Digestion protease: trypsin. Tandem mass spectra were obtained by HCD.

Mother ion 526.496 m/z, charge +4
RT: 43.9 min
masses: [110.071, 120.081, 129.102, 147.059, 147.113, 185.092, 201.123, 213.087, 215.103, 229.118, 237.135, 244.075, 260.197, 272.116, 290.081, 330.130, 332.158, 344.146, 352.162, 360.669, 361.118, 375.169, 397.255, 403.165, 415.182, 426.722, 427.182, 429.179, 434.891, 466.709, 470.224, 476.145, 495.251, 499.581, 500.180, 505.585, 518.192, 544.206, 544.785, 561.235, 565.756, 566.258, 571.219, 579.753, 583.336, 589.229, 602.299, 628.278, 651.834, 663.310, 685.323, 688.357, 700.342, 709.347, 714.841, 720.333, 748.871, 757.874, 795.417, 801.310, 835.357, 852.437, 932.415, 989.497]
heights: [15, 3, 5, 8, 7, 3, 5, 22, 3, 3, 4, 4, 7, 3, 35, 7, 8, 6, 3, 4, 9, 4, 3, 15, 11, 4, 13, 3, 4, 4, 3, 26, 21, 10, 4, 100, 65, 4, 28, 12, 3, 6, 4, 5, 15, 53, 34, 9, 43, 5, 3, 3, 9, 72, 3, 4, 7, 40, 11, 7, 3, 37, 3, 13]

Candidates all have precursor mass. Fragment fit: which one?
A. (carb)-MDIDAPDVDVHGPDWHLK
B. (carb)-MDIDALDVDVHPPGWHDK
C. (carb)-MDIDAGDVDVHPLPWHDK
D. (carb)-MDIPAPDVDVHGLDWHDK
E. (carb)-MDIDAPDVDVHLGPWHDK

(A)
Matched b and y fragment ions: 21 for A, 7 for B, 8 for C, 3 for D and 17 for E.

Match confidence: 99%
Assigned peaks: 110.071 (imm(H)) | 129.102 (y1-H2O) | 147.059 (a1) | 147.113 (y1) | 185.092 (int(PD-CO)) | 201.123 (int(DI-CO)) | 213.087 (int(PD)) | 215.103 (int(DV)) | 229.118 (int(DI)) | 237.135 (int(VH)) | 260.197 (y2) | 290.081 (b2) | 330.130 (int(DVD)) | 344.146 (int(DID)) | 352.162 (int(DVH)) | 375.169 (a3) | 397.255 (y3) | 403.165 (b3) | 415.182 (int(DIDA)) | 426.722 (y7 2+) | 427.182 (int(PDVD)) | 434.891 (y11 3+) | 495.251 (y8 2+) | 500.180 (b4-H2O) | 505.585 (y13 3+) | 518.192 (b4) | 544.785 (y9 2+) | 561.235 (a5) | 571.219 (b5-H2O) | 583.336 (y4) | 589.229 (b5) | 602.299 (y10 2+) | 651.834 (y11 2+) | 663.310 (int(PDVDVH)) | 700.342 (y12-H2O 2+) | 709.347 (y12 2+) | 748.871 (y13-H2O 2+) | 757.874 (y13 2+) | 795.417 (y6) | 801.310 (b7) | 852.437 (y7) | 989.497 (y8)